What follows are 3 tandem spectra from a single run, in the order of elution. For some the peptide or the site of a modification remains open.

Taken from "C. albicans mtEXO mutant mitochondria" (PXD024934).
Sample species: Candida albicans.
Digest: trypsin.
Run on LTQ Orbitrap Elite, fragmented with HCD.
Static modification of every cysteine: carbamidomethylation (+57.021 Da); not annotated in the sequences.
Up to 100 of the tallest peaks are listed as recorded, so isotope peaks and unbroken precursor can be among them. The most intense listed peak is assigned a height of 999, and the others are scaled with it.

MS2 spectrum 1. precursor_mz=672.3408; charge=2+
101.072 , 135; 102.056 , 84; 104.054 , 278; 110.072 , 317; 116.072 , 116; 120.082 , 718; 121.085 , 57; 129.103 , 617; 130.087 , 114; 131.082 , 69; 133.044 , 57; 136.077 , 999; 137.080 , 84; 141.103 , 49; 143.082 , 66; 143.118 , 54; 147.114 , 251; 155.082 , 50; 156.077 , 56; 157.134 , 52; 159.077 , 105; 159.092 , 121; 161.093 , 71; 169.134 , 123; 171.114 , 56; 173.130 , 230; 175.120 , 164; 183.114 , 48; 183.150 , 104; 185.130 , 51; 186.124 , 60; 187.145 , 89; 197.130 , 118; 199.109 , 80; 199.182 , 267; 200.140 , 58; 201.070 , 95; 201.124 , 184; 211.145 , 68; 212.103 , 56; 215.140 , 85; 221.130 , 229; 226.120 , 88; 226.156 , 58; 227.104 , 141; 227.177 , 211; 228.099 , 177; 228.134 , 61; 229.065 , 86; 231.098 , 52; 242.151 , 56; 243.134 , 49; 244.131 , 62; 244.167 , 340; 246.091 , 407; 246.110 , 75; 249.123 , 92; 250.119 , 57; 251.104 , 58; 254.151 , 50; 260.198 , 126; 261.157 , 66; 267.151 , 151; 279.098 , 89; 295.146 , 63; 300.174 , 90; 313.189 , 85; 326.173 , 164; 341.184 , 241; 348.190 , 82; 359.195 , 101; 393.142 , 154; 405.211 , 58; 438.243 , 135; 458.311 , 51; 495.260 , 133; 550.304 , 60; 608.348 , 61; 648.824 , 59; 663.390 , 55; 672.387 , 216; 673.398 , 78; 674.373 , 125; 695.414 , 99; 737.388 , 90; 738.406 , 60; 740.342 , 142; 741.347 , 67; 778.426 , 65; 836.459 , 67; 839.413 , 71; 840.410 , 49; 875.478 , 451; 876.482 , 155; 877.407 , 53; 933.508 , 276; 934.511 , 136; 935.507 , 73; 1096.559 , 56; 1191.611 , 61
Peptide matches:
#1 MNYPVEIFGGSK picked at isotope +2	0.90
Matched intensity: 37%
Organism: Candida albicans
Ions assigned: 147.114: y1 | 348.190: y4 | 495.260: y5 | 608.348: y6 | 737.388: y7 | 836.459: y8 | 933.508: y9 | 1096.559: y10 | 246.091: b2 | 129.103: y1-H2O | 130.087: y1-NH3 | 229.065: b2-NH3 | 326.173: int. PVE | 102.056: immonium E | 104.054: immonium M | 120.082: immonium F | 136.077: immonium Y | 121.085: immonium F iso1 | 137.080: immonium Y iso1 | 934.511: y9 iso1 | 935.507: y9 iso2

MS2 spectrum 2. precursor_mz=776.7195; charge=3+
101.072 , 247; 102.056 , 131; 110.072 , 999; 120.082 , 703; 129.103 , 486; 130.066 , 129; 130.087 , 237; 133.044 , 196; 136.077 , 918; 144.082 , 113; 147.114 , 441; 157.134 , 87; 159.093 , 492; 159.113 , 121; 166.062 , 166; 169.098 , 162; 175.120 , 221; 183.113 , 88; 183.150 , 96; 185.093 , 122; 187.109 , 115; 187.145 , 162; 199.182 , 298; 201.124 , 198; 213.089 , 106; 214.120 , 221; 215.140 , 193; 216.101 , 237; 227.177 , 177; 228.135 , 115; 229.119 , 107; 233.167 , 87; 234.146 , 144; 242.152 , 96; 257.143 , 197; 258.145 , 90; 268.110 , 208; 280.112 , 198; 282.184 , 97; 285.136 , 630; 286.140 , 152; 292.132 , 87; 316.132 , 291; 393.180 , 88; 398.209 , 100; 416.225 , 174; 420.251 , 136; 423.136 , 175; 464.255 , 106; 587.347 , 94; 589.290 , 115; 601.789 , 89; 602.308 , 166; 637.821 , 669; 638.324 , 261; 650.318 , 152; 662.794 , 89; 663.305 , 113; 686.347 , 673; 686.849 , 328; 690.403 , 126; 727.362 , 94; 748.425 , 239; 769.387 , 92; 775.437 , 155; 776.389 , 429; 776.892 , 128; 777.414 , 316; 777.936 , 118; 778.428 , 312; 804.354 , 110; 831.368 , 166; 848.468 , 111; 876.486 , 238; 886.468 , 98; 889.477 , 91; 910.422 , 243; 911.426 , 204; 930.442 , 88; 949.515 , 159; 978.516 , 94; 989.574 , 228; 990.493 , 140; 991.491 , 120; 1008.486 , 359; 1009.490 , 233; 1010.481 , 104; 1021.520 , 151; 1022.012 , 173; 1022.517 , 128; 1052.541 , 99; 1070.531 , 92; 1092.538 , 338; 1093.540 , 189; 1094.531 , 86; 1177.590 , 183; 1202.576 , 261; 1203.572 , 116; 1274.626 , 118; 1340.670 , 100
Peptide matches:
#1 FHGDITCLNHEIILENSWK picked at isotope +2	0.80
#2 anything else	0.20
Ions assigned: 147.114: y1 | 663.305: y5 | 889.477: y7 | 1021.520: y17²⁺ | 285.136: b2 | 662.794: b11²⁺ | 129.103: y1-H2O | 130.087: y1-NH3 | 257.143: a2 | 286.140: int. GDI | 102.056: immonium E | 110.072: immonium H | 120.082: immonium F | 133.044: immonium C(cam) | 159.093: immonium W

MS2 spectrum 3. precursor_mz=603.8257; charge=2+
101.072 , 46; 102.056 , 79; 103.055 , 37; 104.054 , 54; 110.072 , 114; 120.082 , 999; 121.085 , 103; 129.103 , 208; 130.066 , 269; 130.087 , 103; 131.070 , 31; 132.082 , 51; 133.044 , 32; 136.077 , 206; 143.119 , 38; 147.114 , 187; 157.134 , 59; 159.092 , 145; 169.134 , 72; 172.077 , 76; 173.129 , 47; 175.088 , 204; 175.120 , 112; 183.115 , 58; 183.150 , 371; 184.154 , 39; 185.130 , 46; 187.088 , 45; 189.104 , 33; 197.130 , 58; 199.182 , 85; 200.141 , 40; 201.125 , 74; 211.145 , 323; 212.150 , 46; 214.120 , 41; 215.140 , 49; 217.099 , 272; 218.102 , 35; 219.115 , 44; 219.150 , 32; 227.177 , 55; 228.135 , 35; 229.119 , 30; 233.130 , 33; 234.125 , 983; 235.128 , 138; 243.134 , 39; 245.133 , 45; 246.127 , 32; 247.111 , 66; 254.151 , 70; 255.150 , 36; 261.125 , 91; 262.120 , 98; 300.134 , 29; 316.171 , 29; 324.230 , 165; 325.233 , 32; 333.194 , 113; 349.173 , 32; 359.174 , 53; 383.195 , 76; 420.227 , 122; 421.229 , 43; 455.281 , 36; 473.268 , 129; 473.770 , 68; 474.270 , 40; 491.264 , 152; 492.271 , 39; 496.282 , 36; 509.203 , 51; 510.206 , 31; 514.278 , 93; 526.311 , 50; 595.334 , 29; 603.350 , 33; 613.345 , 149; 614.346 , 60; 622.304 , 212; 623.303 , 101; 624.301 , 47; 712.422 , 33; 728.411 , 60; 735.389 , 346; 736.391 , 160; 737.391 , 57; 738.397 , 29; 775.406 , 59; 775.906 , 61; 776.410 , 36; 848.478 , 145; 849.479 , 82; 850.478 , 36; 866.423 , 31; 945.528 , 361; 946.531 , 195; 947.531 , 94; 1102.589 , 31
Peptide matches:
#1 NFPLLMASWK	0.99
Matched intensity: 67%
Organism: Candida albicans
Ions assigned: 147.114: y1 | 333.194: y2 | 420.227: y3 | 491.264: y4 | 622.304: y5 | 735.389: y6 | 848.478: y7 | 945.528: y8 | 473.268: y8²⁺ | 262.120: b2 | 359.174: b3 | 129.103: y1-H2O | 130.087: y1-NH3 | 316.171: y2-NH3 | 234.125: a2 | 183.150: int. PL-CO | 199.182: int. LL-CO | 211.145: int. PL | 227.177: int. LL | 245.133: int. LM | 324.230: int. PLL | 526.311: int. PLLMA | 613.345: int. PLLMAS | 104.054: immonium M | 120.082: immonium F | 159.092: immonium W | 121.085: immonium F iso1 | 184.154: int. PL-CO iso1 | 212.150: int. PL iso1 | 235.128: a2 iso1 | 325.233: int. PLL iso1 | 421.229: y3 iso1 | 473.770: y8²⁺ iso1 | 474.270: y8²⁺ iso2 | 492.271: y4 iso1 | 614.346: int. PLLMAS iso1 | 623.303: y5 iso1 | 624.301: y5 iso2 | 736.391: y6 iso1 | 737.391: y6 iso2 | 738.397: y6 iso3 | 849.479: y7 iso1 | 850.478: y7 iso2 | 946.531: y8 iso1 | 947.531: y8 iso2